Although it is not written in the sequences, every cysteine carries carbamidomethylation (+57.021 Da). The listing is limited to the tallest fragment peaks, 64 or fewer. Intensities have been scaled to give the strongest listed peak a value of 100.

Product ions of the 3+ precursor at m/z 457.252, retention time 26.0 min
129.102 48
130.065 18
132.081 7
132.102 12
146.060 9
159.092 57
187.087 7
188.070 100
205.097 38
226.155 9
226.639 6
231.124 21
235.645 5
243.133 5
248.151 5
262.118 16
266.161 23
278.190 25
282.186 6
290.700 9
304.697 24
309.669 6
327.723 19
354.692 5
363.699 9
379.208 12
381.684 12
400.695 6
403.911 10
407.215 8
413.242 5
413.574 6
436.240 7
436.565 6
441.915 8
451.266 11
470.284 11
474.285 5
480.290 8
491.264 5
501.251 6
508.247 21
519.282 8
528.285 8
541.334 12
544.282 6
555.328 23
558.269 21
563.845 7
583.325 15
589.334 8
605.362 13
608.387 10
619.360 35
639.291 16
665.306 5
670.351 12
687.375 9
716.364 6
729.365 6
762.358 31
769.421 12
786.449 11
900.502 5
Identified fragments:
- 205.097: y1
- 262.118: y2
- 665.306: y6
- 762.358: y7
- 381.684: y7²⁺
- 266.161: b2
- 608.387: b5
- 304.697: b5²⁺
- 583.325: b11²⁺
- 187.087: y1-H2O
- 544.282: y10-NH3²⁺
- 480.290: HKTL internal
- 501.251: PKMSG internal
- 558.269: PKMSGG internal
- 159.092: W immonium
Best candidate: KHKTLPKMSGGW (confidence 99%)
PTMs: none | Molecular formula: C62H100N18O15S | Theoretical neutral mass: 1368.7336 Da | Matched intensity: 30% | Bond coverage: 5 of 11 | Protein's organism: Homo sapiens | Observed mass: 1368.734 Da | Cleavage: one end was not made by the enzyme

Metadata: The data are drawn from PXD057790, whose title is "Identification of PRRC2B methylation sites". This sample is of Homo sapiens origin. Sample conditions: strain: HEK 293T; extract: chymotrypsin digest. Protease: chymotrypsin. Instrument = Q Exactive; fragmentation = HCD.